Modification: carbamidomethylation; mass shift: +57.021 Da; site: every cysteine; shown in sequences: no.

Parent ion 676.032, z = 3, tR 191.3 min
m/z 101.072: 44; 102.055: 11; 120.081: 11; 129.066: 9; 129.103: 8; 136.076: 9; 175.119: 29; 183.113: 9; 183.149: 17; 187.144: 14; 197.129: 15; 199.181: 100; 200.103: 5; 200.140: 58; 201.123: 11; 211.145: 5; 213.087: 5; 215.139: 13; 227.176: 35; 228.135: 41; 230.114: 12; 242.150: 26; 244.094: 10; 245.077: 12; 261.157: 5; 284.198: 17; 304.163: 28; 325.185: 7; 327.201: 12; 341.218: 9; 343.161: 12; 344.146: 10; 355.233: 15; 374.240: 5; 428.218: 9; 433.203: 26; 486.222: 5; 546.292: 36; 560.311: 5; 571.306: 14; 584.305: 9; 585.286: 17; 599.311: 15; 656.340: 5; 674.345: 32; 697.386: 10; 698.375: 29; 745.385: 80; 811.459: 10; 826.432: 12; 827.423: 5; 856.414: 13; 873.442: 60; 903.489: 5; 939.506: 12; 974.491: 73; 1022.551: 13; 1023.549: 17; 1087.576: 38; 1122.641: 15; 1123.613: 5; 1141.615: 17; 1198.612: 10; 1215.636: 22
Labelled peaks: 175.12 [y1 +R], 304.16 [y2 +E], 433.20 [y3 +E], 546.29 [y4 +L], 674.35 [y5 +Q], 745.39 [y6 +A], 873.44 [y7 +Q], 974.49 [y8 +T], 1087.58 [y9 +L], 1215.64 [y10 +Q], 227.18 [b2 +II], 284.20 [b3 +G], 355.23 [b4 +A], 698.38 [b7 +VDQ(deam)], 811.46 [b8 +I], 939.51 [b9 +Q], 656.34 [y5-18], 856.41 [y7-17], 428.22 [y7-18^2], 1198.61 [y10-17], 599.31 [y10-18^2], 827.42 [y14-18^2], 199.18 [a2], 129.07 [internal-GA], 187.14 [internal-LT-28], 197.13 [internal-LT-18], 200.10 [internal-QA], 215.14 [internal-LT], 228.14 [internal-GAV], 230.11 [internal-TQ], 242.15 [internal-IQ], 245.08 [internal-DQ(deam)], 341.22 [internal-IGAV], 343.16 [internal-GAVD], 344.15 [internal-VDQ(deam)], 486.22 [internal-DQ(deam)IQ], 101.07 [immonium Q], 102.06 [immonium E]
First choice: IIGAVDQ(deam)IQLTQAQLEER
Confidence: 0.99
Mods: deamidation on Q7 | Intensity explained: 75% | Taxon: Homo sapiens

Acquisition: The sample under study is from Homo sapiens. Frag. method: HCD.